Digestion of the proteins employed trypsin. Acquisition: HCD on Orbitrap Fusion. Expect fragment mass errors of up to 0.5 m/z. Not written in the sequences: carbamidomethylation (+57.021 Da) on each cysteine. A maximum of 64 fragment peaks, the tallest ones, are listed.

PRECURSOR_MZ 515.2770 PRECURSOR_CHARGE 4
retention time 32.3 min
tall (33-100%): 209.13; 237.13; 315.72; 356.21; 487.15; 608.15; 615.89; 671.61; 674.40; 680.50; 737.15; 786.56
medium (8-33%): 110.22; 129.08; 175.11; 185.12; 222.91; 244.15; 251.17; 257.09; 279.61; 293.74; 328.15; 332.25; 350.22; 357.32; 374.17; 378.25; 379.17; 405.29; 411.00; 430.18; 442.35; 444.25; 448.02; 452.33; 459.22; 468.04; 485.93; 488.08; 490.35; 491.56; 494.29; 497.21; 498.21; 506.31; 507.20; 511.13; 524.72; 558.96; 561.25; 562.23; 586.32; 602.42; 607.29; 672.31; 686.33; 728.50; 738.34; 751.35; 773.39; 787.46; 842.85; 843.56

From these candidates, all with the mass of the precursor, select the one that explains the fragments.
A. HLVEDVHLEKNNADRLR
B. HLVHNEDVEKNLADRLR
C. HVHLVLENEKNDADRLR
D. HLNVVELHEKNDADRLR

C: HVHLVLENEKNDADRLR.

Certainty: secure
Annotated peaks:
ion	m/z
y12++	737.15
y15+++	608.15
y13++	786.56
y10++	615.89
y11++	680.50
b2+	237.13
b4+	487.15
a2+	209.13
y5++	315.72
y8++	494.29
b5+	586.32
y1+	175.11
y9++	558.96
y14++	842.85
b4++	244.15
b3+	374.17
b5++	293.74
b6++	350.22
y7++	430.18
y3+	444.25
b4+ isotope	488.08
a4+	459.22